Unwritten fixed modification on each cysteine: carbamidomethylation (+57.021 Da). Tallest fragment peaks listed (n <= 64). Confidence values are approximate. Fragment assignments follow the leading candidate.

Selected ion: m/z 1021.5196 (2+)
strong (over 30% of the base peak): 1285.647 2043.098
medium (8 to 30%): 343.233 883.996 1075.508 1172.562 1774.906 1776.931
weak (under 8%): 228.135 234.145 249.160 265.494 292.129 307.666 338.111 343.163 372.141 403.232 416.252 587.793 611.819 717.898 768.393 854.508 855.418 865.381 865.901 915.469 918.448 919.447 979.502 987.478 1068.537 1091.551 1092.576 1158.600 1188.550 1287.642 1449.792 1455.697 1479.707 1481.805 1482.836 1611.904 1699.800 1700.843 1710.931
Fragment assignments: 343.233 y3; 1455.697 b12; 1699.800 b14; 854.508 y8; 1449.792 y12; 292.129 b2; 1188.550 b9
Best match: YQETAEYFRPGLPFPVK
Estimated probability: 90%
Competing matches: none in contention
PTMs: none | Calculated monoisotopic mass: 2041.0309 Da | Error: -3.1 ppm | Intensity explained: 6% | Taxon: Nematostella vectensis | Measured neutral mass: 2041.025 Da

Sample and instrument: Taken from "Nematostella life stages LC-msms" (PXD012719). organism=Nematostella vectensis. The proteins had been digested by trypsin. The measurements were made on Q Exactive. The peak lists were processed by MaxQuant, which moves fragments of known charge to their 1+ m/z.